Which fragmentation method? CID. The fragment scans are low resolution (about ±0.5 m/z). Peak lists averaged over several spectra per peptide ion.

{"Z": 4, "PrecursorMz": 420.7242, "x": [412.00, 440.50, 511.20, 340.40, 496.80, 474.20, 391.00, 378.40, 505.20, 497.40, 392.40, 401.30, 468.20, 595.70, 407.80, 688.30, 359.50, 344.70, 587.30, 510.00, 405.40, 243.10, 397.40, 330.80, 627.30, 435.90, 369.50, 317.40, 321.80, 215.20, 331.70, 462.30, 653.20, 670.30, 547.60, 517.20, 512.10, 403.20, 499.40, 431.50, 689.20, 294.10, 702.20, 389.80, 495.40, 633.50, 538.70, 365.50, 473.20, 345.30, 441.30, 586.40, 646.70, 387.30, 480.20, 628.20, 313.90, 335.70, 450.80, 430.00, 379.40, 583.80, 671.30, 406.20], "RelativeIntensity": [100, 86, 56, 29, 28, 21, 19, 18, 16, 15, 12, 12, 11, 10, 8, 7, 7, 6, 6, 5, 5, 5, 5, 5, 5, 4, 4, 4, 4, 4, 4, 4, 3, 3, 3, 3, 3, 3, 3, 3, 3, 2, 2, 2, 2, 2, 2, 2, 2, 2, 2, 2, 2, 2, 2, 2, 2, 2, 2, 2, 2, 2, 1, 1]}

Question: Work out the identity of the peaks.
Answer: a2+ (215.20), b2+ (243.10), y6++ (391.00), b7-H2O++ (392.40), y3+ (397.40), b7++ (401.30), y7++ (440.50), y8++ (496.80), b5+ (587.30), b6-H2O+ (670.30), b6-H2O+ isotope (671.30), b6+ (688.30), b6+ isotope (689.20)

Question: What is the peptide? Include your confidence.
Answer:
1) IEDDNTLVFHVHLK: very high, 99%

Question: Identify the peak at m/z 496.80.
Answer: Peak m/z 496.80 -> y8++: the last 8 residues (LVFHVHLK), charge 2+.